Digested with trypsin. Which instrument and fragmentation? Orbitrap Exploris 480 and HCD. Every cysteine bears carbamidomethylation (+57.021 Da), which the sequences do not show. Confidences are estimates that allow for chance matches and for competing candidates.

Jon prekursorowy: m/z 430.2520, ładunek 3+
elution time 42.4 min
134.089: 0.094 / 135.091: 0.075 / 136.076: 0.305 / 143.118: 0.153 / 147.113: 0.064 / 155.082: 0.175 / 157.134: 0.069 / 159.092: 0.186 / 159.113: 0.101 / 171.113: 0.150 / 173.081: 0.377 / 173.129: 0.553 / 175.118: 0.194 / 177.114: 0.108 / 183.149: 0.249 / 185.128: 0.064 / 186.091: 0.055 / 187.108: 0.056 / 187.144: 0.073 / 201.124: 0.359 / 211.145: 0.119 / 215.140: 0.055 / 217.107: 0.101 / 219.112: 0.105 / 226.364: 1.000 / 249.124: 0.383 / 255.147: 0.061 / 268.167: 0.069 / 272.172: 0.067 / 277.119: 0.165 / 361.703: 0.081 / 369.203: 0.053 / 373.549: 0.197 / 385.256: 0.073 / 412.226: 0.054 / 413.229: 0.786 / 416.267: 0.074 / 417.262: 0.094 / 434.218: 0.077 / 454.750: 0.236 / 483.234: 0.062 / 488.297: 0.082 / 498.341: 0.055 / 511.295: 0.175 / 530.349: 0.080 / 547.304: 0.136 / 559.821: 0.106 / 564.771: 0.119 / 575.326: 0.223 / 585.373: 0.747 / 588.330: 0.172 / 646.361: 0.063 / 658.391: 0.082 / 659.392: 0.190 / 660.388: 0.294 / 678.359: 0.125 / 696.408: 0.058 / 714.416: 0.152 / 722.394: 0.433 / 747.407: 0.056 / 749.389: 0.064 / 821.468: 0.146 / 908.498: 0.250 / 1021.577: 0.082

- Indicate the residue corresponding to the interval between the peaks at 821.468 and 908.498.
  The interval measures 87.030 and matches serine (S), residue mass 87.032.

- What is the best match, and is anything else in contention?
  * LGPLSVFSANKR (very strong, 99%)

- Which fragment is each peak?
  {"175.118": "y(1)", "417.262": "y(3)", "488.297": "y(4)", "575.326": "y(5)", "722.394": "y(6)", "361.703": "y(6) 2+", "821.468": "y(7)", "908.498": "y(8)", "454.750": "y(8) 2+", "1021.577": "y(9)", "511.295": "y(9) 2+", "559.821": "y(10) 2+", "373.549": "y(10) 3+", "588.330": "y(11) 2+", "171.113": "b(2)", "268.167": "b(3)", "714.416": "b(7)", "696.408": "b(7)-H2O", "143.118": "a(2)"}